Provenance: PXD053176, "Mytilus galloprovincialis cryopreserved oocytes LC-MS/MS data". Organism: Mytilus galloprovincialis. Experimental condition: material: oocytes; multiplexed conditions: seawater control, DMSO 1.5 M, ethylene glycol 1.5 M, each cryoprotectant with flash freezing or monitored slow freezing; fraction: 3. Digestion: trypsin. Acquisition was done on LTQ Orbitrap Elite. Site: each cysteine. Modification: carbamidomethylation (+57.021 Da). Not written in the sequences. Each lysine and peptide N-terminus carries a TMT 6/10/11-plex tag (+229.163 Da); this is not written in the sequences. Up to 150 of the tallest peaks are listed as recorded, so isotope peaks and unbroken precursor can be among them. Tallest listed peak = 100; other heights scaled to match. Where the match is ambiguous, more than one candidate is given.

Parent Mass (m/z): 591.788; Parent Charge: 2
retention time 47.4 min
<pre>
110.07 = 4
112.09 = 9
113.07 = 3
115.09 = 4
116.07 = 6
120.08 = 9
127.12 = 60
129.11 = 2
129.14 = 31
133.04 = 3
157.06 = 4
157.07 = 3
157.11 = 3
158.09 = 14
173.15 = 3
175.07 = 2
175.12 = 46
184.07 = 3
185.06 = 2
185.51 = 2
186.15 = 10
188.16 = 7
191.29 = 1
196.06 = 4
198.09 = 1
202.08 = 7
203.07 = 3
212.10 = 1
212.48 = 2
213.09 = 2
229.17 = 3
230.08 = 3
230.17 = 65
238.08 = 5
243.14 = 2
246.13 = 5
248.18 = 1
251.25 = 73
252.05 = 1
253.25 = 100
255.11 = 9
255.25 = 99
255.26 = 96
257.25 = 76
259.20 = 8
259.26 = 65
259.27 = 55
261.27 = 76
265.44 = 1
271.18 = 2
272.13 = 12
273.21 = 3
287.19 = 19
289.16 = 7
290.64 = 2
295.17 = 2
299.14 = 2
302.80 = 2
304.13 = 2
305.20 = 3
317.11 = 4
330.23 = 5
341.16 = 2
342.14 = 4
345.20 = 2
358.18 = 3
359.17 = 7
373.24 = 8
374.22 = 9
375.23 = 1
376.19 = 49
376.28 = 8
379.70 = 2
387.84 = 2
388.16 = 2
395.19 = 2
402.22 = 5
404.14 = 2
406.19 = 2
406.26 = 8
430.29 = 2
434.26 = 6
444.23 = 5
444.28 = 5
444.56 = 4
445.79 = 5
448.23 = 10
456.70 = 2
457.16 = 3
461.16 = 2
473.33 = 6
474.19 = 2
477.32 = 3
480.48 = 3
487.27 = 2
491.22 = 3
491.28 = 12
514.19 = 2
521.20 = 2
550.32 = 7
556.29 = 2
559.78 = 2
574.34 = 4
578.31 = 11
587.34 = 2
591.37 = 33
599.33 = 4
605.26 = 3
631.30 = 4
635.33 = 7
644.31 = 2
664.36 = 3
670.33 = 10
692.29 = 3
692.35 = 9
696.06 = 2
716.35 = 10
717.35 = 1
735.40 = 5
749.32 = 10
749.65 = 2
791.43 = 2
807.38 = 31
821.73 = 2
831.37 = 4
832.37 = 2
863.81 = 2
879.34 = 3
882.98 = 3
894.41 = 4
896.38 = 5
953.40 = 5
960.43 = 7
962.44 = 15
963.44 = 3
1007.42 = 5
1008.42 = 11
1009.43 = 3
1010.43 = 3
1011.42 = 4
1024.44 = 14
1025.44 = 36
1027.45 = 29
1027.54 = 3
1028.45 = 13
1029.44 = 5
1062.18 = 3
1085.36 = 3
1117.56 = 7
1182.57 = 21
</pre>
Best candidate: GFGSGGDSNR
Chance of being right: 0.99
Mods: only the fixed ones
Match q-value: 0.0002
From protein: Far upstream element-binding protein (MGAL_10B001309, A0A8B6GAR0)
Order not fixed by the main ion series: none
Peaks accounted for: immonium R-NH3 = 112.09 | immonium F = 120.08 | tag reporter = 127.12 | immonium R = 129.11 | tag reporter = 129.14 | y1-H2O = 157.11 | y1-NH3 = 158.09 | y1 = 175.12 | internal GSG-H2O = 184.07 | internal GSG = 202.08 | internal GGD = 230.08 | intact tag = 230.17 | a1 = 259.20 | y2-NH3 = 272.13 | b1 = 287.19 | y2 = 289.16 | internal DSN = 317.11 | y3-H2O = 358.18 | y3-NH3 = 359.17 | y3 = 376.19 | a2 = 406.26 | b2 = 434.26 | y4-NH3 = 474.19 | y4 = 491.22 | b3 = 491.28 | a4 = 550.32 | b4 = 578.31 | y6 = 605.26 | b5 = 635.33 | a6 = 664.36 | y7 = 692.29 | b6 = 692.35 | y8 = 749.32 | b7 = 807.38 | b8 = 894.41 | y9 = 896.38 | prec = 1182.57